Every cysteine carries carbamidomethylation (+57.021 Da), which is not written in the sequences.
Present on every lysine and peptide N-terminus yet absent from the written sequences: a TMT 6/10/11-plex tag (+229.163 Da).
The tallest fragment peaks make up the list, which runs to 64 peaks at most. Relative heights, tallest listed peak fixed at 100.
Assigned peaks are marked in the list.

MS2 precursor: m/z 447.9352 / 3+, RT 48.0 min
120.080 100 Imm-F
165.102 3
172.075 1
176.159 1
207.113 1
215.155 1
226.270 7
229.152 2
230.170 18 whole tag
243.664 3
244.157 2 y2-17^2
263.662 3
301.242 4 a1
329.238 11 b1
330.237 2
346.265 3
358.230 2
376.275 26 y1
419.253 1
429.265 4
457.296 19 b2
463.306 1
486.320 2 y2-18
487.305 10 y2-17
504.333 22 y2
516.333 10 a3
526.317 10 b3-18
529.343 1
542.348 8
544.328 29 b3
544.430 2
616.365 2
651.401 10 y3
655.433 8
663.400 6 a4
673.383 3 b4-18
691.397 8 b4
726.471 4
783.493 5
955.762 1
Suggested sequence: VQSFFQK
How sure: 99%
Modifications: only the fixed ones
Elemental formula: C58[13C]8H102N12[15N]2O15
Calculated monoisotopic mass: 1340.7858 Da
Precursor mass error: -1.5 ppm
Matched intensity: 81%
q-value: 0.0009
From protein: Phosphatidylinositol 4-phosphate 3-kinase C2 domain-containing subunit alpha (PIK3C2A, O00443)
Protein positions: 1082-1088
Taxon: Homo sapiens
Precursor neutral mass: 1340.784 Da
Order taken from the database: none

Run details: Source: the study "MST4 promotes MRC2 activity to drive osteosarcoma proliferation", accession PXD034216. Species: Homo sapiens. Experimental condition: strain: SaOS-2; material: osteosarcoma cells; tmt mix: MST4 overexpression and empty vector control, three replicates each. Enzymatic digestion was performed using trypsin. The fragmentation method was HCD, and the measurements were made on Orbitrap Fusion.